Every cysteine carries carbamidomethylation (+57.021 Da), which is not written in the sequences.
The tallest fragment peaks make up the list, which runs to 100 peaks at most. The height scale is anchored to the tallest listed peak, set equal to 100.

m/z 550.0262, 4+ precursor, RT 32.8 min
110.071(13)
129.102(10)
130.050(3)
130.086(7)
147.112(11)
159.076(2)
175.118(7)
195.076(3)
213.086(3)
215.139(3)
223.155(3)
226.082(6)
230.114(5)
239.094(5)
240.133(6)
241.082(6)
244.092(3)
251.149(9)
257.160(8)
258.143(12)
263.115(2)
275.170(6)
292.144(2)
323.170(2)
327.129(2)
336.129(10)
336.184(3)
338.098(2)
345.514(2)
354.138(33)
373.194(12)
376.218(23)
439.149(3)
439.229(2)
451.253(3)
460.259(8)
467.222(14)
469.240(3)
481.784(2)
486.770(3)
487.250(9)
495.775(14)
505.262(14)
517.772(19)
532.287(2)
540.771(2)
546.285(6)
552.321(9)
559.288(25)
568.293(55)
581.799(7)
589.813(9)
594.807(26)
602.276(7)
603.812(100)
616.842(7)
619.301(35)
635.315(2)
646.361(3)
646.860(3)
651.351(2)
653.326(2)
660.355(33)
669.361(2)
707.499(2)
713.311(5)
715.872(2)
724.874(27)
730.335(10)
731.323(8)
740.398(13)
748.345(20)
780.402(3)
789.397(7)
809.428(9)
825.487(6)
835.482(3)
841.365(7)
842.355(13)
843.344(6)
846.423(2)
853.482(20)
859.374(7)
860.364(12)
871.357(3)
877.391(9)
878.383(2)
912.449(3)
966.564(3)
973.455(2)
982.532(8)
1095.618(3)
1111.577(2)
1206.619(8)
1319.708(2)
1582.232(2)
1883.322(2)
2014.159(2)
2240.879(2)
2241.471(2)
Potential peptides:
* SEHLSVRPQTALEENETQK as its M+1 isotope [90%]
PTMs: none; Calculated monoisotopic mass: 2195.0818 Da; Intensity explained: 71%; Bond coverage: 14 of 18; Protein match: Small ribosomal subunit protein mS23 (MRPS23, Q9Y3D9); Location: 151-169; Neutral mass: 2196.076 Da (M+1 peak); Order taken from the database: S1-H3, S5-V6, P8-Q9
Labelled peaks:
110.071	immonium H
129.102	y1-H2O
130.086	y1-NH3
147.112	y1
223.155	internal HL-CO
226.082	internal EN-H2O
230.114	internal QT
244.092	internal EN
251.149	internal HL
257.160	y2-H2O
258.143	y2-NH3
275.170	y2
336.129	b3-H2O
345.514	b9+++
354.138	b3
376.218	y3
439.229	a4
467.222	b4
487.250	y4-H2O
505.262	y4
517.772	b9++
559.288	b10-H2O++
568.293	b10++
594.807	b11-H2O++
602.276	y5-NH3
603.812	b11++
619.301	y5
635.315	b6-H2O
651.351	b12-H2O++
653.326	b6
660.355	b12++
715.872	b13-H2O++
724.874	b13++
730.335	y6-H2O
731.323	y6-NH3
748.345	y6
780.402	b14-H2O++
789.397	b14++
809.428	b7
846.423	b15++
859.374	y7-H2O
860.364	y7-NH3
877.391	y7
973.455	y8-NH3
1206.619	b11
1319.708	b12

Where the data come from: The biological material was derived from Homo sapiens. Proteolytic enzyme: trypsin. Fragmentation used: HCD.